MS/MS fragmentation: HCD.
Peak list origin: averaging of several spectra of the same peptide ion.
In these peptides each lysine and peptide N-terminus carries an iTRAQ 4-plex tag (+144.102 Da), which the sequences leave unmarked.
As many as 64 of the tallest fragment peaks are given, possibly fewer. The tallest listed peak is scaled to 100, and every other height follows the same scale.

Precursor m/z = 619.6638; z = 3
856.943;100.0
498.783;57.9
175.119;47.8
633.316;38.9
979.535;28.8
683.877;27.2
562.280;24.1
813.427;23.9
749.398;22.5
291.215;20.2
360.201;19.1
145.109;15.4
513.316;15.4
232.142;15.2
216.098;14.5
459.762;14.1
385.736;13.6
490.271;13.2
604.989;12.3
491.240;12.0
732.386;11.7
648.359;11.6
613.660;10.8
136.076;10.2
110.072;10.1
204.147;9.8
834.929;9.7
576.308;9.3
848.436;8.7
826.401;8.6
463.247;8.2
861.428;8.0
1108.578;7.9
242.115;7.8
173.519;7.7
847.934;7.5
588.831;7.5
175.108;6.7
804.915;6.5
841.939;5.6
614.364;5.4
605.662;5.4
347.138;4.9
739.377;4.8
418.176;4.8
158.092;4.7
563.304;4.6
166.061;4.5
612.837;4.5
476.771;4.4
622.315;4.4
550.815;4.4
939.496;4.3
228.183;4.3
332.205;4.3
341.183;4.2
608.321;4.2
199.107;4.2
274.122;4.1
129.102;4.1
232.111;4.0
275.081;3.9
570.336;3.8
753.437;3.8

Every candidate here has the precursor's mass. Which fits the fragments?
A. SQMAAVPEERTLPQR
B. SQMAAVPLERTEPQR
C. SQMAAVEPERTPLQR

C, peptide SQMAAVEPERTPLQR.

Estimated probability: 0.99
Peak assignments: tag ion (145.109) | y1-NH3 (158.092) | y1 (175.119) | internal-TP (199.107) | a1 (204.147) | b1 (232.142) | internal-MAA (274.122) | a2 (332.205) | b2 (360.201) | y6²⁺ (385.736) | a3 (463.247) | y8-NH3²⁺ (490.271) | b3 (491.240) | y8²⁺ (498.783) | y4 (513.316) | b4 (562.280) | y9²⁺ (563.304) | y10²⁺ (612.837) | precursor-H2O³⁺ (613.660) | y5 (614.364) | b10²⁺ (622.315) | b5 (633.316) | y11²⁺ (648.359) | y12²⁺ (683.877) | b6 (732.386) | y13²⁺ (749.398) | y6-NH3 (753.437) | y14-NH3²⁺ (804.915) | y14²⁺ (813.427) | b14²⁺ (841.939) | b7 (861.428) | y8-NH3 (979.535) | y9-NH3 (1108.578)